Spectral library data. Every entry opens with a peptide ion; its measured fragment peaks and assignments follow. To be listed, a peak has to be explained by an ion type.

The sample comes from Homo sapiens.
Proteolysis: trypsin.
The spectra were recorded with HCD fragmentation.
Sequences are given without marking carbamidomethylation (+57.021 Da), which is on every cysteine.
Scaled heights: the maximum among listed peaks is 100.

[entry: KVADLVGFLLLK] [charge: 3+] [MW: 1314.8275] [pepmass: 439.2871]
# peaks
120.082; 30 Imm-F
129.103; 20 y1-H2O
130.087; 10 y1-NH3
147.114; 17 y1
177.104; 27 internal GF-CO
199.182; 9 internal LL-CO
200.177; 6 a2
205.099; 17 internal GF
210.162; 3 b2-H2O
227.177; 12 internal LL
228.173; 3 b2
233.167; 6 internal FL-CO
242.188; 6 y2-H2O
260.199; 28 y2
261.161; 7 internal FL
281.199; 11 b3-H2O
286.142; 7 internal VAD
299.210; 12 b3
300.157; 6 internal ADL
318.184; 57 internal GFL
340.263; 2 internal LLL
373.284; 24 y3
374.246; 4 internal FLL
386.246; 11 a4
396.228; 20 b4-H2O
399.227; 6 internal VADL
414.238; 26 b4
431.269; 29 internal GFLL
486.369; 29 y4
499.329; 33 a5
509.313; 15 b5-H2O
527.323; 100 b5
598.396; 2 a6
626.393; 3 b6
633.439; 10 y5
655.420; 2 a7
683.414; 5 b7
690.460; 82 y6
789.530; 2 y7
830.488; 2 b8
Probability: 99%

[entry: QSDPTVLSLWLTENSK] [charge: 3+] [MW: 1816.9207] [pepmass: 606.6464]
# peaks
101.072; 14 a1
102.056; 9 Imm-E
129.103; 21 y1-H2O
130.087; 7 y1-NH3
147.113; 15 y1
159.092; 100 Imm-W
171.113; 6 internal PT-CO
173.129; 14 internal TV-CO
181.098; 9 internal PT-H2O
183.113; 10 internal TV-H2O
187.145; 11 internal LT-CO
197.129; 6 internal LT-H2O
199.108; 6 internal PT
201.124; 21 internal TV
215.140; 12 internal LT
216.099; 6 b2
230.114; 7 y4-H2O++
234.146; 13 y2
272.176; 13 internal LW-CO
280.166; 9 internal PTV-H2O
298.177; 8 internal PTV
300.172; 9 internal LW
313.115; 9 b3-H2O
331.126; 8 b3
331.162; 6 y3-NH3
348.189; 21 y3
411.261; 8 internal PTVL
430.711; 7 y7-NH3++
459.220; 7 y4-H2O
477.232; 17 y4
511.215; 13 b5-H2O
529.228; 10 b5
578.279; 66 y5
610.285; 18 b6-H2O
628.295; 29 b6
691.364; 57 y6
741.382; 8 b7
810.400; 14 b8-H2O
828.411; 9 b8
877.443; 52 y7
923.486; 7 b9-H2O
941.501; 7 b9
1077.559; 9 y9
Probability: 99%

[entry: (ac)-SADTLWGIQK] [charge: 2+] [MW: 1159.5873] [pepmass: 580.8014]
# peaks
159.090; 10 Imm-W
171.111; 10 internal GI
173.091; 68 a2
183.075; 63 b2-H2O
201.085; 38 b2
257.158; 20 y2-H2O
258.143; 20 y2-NH3
275.168; 18 y2
298.101; 12 b3-H2O
316.111; 17 b3
388.250; 11 y3
399.148; 36 b4-H2O
445.273; 52 y4
512.229; 16 b5-H2O
631.353; 100 y5
744.435; 37 y6
845.484; 15 y7
942.499; 13 y8-H2O
960.506; 40 y8
Probability: 99%

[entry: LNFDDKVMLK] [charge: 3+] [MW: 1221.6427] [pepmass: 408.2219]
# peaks
104.053; 7 Imm-M
120.081; 100 Imm-F
129.103; 97 y1-H2O
130.087; 54 y1-NH3
147.113; 59 y1
211.109; 6 b2-NH3
228.135; 6 b2
260.198; 18 y2
391.234; 12 y3
490.306; 7 y4
733.425; 6 y6
848.457; 10 y7
Probability: 99%